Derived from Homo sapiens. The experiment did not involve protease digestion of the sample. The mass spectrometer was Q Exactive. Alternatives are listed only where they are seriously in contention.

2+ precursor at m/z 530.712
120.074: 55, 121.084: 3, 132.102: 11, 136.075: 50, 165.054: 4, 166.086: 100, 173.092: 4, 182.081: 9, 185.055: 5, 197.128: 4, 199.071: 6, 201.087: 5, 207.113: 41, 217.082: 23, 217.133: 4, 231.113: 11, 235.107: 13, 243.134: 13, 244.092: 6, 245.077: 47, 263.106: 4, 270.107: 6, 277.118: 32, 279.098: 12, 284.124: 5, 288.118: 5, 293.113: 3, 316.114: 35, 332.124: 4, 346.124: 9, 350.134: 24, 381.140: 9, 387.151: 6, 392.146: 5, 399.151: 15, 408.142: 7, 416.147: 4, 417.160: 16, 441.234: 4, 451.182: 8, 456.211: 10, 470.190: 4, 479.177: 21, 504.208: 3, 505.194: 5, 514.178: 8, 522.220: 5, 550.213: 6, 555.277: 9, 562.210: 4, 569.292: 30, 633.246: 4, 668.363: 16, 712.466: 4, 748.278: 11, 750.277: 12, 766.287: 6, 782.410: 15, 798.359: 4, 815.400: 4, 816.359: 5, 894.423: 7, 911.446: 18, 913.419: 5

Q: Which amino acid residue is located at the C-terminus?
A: Phenylalanine (F)

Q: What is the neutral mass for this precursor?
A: The calculation (m/z − 1.00728) × 2 returns 1059.409 Da.

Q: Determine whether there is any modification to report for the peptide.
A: No, there is none to report.

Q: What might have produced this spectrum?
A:
- AYDEATDEF [very strong]

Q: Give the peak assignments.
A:
ion	m/z
imm Y	136.08
y1	166.09
a2	207.11
b2	235.11
internal ATD-18	270.11
y2-18	277.12
internal ATD	288.12
internal DEA	316.11
b3-18	332.12
internal TDE	346.12
b3	350.13
y3-18	392.15
internal YDE	408.14
internal DEAT	417.16
a4	451.18
b4	479.18
a5	522.22
b5	550.21
b6-18	633.25
b7-18	748.28
b7	766.29

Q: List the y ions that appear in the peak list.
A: y1.

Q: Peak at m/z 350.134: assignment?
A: Peak at m/z 350.134, assigned b3: the first 3 residues (AYD), charge 1+.